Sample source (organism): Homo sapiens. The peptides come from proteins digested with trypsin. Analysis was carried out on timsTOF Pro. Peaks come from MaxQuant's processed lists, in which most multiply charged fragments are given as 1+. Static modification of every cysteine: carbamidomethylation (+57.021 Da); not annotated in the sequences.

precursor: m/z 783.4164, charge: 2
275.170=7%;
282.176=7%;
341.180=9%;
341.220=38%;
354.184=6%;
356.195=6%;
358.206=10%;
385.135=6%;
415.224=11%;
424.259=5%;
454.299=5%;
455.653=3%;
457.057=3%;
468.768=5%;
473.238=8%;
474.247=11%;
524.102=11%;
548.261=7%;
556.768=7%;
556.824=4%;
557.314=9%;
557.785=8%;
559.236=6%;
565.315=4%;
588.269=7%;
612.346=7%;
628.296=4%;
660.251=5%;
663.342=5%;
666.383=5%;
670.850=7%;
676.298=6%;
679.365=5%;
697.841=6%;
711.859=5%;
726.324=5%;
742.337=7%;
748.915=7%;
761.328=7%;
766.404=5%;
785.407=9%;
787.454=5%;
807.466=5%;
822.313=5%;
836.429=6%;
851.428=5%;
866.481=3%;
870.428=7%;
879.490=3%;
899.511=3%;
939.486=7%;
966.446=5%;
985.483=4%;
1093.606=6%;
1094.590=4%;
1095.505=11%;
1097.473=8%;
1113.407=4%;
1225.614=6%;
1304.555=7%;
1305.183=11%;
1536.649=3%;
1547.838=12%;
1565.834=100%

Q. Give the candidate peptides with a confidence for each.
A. NLLIQNKPGDDPNK (confident, 99%)

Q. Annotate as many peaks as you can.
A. y3 +PNK (358.206) | y4 +D (473.238) | y5 +D (588.269) | y7 +PG (742.337) | y8 +K (870.428) | y10++ +QN (556.768) | y11 +I (1225.614) | b3 +NLL (341.220) | b4 +I (454.299) | b10 (1093.606) | y3-NH3 (341.180) | y9-H2O (966.446) | y10-NH3 (1095.505) | y10-NH3++ (548.261) | b6-NH3 (679.365) | b7-NH3 (807.466) | precursor (1565.834) | int IQN (356.195) | int PGDD (385.135)

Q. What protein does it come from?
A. Nuclear pore complex protein Nup214 (NUP214, P35658), residues 66 to 79.

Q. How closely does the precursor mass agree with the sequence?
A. Computed m/z 783.4177, giving -1.7 ppm error.

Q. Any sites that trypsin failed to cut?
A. No site was missed.

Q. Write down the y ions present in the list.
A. y3, y4, y5, y7, y8, y10 and y11.